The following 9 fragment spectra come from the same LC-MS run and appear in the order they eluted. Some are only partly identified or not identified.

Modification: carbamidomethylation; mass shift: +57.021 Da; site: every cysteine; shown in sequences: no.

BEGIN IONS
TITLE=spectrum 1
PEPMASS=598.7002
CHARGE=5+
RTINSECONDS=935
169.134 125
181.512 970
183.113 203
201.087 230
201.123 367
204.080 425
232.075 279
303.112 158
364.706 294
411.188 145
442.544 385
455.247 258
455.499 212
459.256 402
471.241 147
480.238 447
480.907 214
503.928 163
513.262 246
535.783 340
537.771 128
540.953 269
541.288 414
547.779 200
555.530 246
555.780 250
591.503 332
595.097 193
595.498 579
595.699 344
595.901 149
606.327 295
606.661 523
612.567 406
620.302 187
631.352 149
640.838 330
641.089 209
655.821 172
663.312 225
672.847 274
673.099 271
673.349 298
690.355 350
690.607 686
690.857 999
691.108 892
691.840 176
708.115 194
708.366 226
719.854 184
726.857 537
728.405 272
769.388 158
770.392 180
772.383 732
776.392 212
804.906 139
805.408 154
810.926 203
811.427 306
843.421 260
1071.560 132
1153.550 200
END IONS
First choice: CAAALGHAAHVHELVAAATSAHAPSEPGSAK (90%)
Precursor error: +0.7 ppm
Neutral mass: 2988.465 Da
Peak identities: 201.12: y2-NH3, 204.08: a2, 232.08: b2, 303.11: b3, 411.19: int. PSEP, 442.54: b13 3+, 459.26: y5, 480.24: b14 3+, 513.26: b15 3+, 595.10: prec-H2O 5+, 620.30: y13 2+, 655.82: y14 2+, 663.31: b13 2+, 719.85: b14 2+, 726.86: y16 2+, 769.39: b15 2+, 770.39: y24 3+, 772.38: y8, 776.39: y17 2+, 804.91: b16 2+, 805.41: b16 2+ 13C, 843.42: y9

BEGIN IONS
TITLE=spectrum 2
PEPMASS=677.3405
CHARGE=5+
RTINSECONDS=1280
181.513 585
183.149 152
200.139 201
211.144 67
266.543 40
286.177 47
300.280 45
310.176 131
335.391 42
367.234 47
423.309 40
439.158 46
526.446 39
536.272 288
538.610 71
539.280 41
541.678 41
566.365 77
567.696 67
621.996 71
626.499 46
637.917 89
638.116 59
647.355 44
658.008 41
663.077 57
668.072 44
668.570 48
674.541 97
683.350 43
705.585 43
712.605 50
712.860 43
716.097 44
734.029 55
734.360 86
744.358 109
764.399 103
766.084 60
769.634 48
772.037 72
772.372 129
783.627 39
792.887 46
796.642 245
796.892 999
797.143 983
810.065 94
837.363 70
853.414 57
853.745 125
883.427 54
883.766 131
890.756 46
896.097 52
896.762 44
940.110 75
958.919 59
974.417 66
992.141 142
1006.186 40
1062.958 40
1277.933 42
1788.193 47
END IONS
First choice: AKPIGVMQMLDQGERDDKLIAVHADDPEYK (90%)
Precursor error: -1.1 ppm
Neutral mass: 3381.666 Da
Peak identities: 200.14: b2, 310.18: y2, 536.27: y4, 538.61: y14 3+, 566.37: b6, 772.04: y20 3+, 772.37: y20 3+ 13C, 837.36: y7, 853.41: y22 3+, 853.75: y22 3+ 13C, 896.10: y23 3+, 974.42: y8

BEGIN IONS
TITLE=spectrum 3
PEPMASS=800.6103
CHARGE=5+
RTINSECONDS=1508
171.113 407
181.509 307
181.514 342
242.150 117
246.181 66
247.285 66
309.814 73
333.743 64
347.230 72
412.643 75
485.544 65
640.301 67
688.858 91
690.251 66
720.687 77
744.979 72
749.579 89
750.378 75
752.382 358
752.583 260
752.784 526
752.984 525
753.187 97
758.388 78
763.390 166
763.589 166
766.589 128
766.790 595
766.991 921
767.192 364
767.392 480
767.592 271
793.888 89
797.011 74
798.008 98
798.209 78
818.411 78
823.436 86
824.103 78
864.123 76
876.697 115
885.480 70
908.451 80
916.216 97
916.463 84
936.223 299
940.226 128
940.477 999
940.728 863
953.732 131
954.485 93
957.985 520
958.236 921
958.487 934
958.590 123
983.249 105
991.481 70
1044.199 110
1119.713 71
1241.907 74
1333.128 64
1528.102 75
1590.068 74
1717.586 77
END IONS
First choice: AVAPTGHVHTFEFHAGRVEDAAAEFQQHGLTQLVTVK (90%)
Precursor error: -0.9 ppm
Neutral mass: 3998.015 Da
Peak identities: 171.11: b2, 242.15: b3, 246.18: y2, 347.23: y3, 752.38: y34 5+, 752.58: y34 5+ 13C, 752.78: y34 5+ 13C2, 752.98: y34 5+ 13C3, 766.59: y35 5+, 797.01: prec-H2O 5+, 823.44: y23 3+, 885.48: y16 2+, 908.45: b17 2+, 957.99: b18 2+, 958.49: b18 2+ 13C, 958.59: y9

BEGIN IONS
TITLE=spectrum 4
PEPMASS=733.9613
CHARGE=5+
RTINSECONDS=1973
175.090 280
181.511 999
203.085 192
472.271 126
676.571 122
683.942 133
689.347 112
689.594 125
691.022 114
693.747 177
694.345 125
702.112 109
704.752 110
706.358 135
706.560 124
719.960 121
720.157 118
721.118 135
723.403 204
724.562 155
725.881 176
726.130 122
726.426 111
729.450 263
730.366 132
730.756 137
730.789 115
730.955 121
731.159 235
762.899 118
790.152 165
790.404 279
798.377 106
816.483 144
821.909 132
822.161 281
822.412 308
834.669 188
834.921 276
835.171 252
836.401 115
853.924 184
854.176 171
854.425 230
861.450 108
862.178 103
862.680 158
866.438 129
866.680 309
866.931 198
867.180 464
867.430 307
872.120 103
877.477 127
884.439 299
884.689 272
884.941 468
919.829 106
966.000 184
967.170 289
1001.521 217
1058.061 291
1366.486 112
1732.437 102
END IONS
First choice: MAECQFPADKEMILATVERQHGSAELFNTTLK (60%); or other (40%)
Neutral mass: 3664.770 Da
Peak identities: 175.09: a2, 203.09: b2, 723.40: y6, 966.00: y17 2+, 967.17: y26 3+, 1001.52: y18 2+, 1058.06: y19 2+

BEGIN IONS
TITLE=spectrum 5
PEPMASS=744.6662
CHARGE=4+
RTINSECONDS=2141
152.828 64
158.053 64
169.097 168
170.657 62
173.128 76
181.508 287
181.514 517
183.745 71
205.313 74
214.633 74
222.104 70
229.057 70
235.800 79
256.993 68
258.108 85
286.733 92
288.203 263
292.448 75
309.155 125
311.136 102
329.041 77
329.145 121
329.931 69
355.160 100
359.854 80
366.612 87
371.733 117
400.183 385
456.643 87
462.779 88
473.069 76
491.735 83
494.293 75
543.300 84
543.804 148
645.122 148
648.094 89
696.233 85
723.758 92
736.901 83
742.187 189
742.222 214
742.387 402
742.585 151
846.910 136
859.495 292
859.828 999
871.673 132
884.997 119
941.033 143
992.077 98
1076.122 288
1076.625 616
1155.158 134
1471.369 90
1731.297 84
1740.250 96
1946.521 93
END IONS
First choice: AGEAAPAVSAPAPALLRPHLPAGSLGSLDLR (90%)
Precursor error: +0.2 ppm
Neutral mass: 2974.636 Da
Peak identities: 258.11: b3, 288.20: y2, 311.14: b4-H2O, 329.15: b4, 400.18: b5, 543.30: y11 2+, 859.50: y26 3+, 992.08: y19 2+, 1076.12: y21 2+, 1076.63: y21 2+ 13C, 1155.16: y23 2+

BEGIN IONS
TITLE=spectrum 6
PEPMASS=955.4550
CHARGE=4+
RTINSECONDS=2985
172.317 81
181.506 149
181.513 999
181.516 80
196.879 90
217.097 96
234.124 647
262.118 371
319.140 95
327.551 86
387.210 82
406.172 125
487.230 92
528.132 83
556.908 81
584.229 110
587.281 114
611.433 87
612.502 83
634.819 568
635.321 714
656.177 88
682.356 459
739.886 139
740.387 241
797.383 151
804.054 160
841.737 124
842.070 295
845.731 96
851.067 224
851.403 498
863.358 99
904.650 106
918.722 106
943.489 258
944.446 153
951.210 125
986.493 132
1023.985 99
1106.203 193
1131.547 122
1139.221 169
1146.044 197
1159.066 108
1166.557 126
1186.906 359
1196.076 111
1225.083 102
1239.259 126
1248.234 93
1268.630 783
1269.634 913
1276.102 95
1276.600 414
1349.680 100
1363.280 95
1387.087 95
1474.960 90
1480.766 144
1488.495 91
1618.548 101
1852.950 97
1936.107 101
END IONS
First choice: NFGSVNEDPIFKGNKVPNPEM[Oxidation]GYPGGIFDPFGFSK (60%); or other (40%)
Neutral mass: 3817.791 Da
Peak identities: 234.12: a2, 262.12: b2, 319.14: b3, 406.17: b4, 487.23: b5-H2O, 587.28: int. PGGIFD, 634.82: y12 2+, 635.32: y12 2+ 13C, 682.36: y6, 797.38: y7, 851.07: b23 3+, 851.40: b23 3+ 13C, 863.36: b8, 944.45: y8, 951.21: prec-NH3 4+, 1268.63: y12, 1269.63: y12 13C, 1276.10: b23 2+

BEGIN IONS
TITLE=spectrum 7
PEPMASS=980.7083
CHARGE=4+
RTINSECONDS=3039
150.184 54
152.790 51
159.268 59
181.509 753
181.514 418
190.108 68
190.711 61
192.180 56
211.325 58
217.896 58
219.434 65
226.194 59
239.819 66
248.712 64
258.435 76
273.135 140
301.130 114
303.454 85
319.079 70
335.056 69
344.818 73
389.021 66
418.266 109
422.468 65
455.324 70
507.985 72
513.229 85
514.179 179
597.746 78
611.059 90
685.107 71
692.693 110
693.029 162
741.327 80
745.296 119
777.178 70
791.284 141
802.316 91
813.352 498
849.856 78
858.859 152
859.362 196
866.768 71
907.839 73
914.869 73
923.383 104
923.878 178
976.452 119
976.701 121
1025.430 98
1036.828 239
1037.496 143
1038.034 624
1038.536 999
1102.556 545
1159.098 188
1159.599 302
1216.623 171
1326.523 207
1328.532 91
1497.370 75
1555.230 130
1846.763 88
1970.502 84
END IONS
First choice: HYPGQTEPDGEDYNIEPVEEGPRPFFCLLDTGLK (90%)
Precursor error: -0.2 ppm
Neutral mass: 3918.804 Da
Peak identities: 273.14: a2, 301.13: b2, 418.27: y4, 513.23: int. PGQTE, 514.18: int. PDGED, 745.30: b13 2+, 802.32: b14 2+, 813.35: b7, 849.86: b15-H2O 2+, 858.86: b15 2+, 859.36: b15 2+ 13C, 914.87: b16-NH3 2+, 923.38: b16 2+, 923.88: b16 2+ 13C, 976.45: prec-NH3 4+, 976.70: prec-NH3 4+ 13C, 1025.43: b9, 1038.03: y18 2+, 1038.54: y18 2+ 13C, 1102.56: y19 2+, 1159.10: y20 2+, 1159.60: y20 2+ 13C, 1326.52: b12

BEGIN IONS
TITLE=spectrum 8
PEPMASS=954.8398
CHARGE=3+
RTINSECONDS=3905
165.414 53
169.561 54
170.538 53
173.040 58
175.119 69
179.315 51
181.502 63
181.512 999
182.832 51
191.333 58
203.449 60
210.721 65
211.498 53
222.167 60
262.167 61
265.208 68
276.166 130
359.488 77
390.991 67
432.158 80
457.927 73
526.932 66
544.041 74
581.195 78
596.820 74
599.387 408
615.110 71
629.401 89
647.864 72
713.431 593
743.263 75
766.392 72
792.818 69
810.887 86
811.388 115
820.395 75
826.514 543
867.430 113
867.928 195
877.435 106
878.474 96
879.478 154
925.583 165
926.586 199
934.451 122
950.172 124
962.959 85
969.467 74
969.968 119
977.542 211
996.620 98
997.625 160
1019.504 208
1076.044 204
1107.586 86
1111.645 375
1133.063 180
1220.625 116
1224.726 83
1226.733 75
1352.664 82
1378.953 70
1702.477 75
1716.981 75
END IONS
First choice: AIEAGHSVLVENMGETIDAVLNPIITR (90%)
Precursor error: +0.7 ppm
Neutral mass: 2861.498 Da
Peak identities: 175.12: y1, 276.17: y2, 432.16: int. ENMG, 599.39: y5, 713.43: y6, 810.89: b16-H2O 2+, 811.39: b16-H2O 2+ 13C, 826.51: y7, 867.43: b17-H2O 2+, 867.93: b17-NH3 2+, 878.47: b9, 925.58: y8, 969.47: b19 2+, 969.97: b19 2+ 13C, 977.54: b10, 996.62: y9, 1111.65: y10, 1220.63: b12, 1224.73: y11

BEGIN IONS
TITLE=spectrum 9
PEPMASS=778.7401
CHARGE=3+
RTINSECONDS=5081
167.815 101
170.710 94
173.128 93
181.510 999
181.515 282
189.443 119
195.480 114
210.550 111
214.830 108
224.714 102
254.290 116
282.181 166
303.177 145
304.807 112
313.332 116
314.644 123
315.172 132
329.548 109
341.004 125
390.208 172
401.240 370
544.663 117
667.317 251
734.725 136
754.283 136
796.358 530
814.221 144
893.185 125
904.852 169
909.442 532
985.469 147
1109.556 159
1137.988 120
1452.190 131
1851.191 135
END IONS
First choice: VSITPVSLDALESILENYSAGR (90%)
Precursor error: -5.6 ppm
Neutral mass: 2333.198 Da
Peak identities: 282.18: b3-H2O, 303.18: y3, 390.21: y4, 401.24: b4, 667.32: y6, 796.36: y7, 909.44: y8, 1109.56: y10

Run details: Source species: Chlamydomonas reinhardtii. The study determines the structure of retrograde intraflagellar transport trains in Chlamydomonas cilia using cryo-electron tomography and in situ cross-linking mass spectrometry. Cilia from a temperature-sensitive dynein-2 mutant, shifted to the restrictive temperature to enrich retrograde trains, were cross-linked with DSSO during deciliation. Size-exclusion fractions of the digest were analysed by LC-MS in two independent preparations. Sample details: strain: CC-4422 (dhc1b-3, mt+); genotype: dhc1b-3 temperature-sensitive dynein-2 heavy chain mutant; material: cilia; treatment: 34 °C for 10 hours, in situ DSSO cross-linking; medium: Tris-acetate-phosphate (TAP); extract: DSSO cross-linked peptides, size exclusion chromatography fraction; fraction: SEC A4. For digestion, trypsin was used. Measured on Orbitrap Eclipse.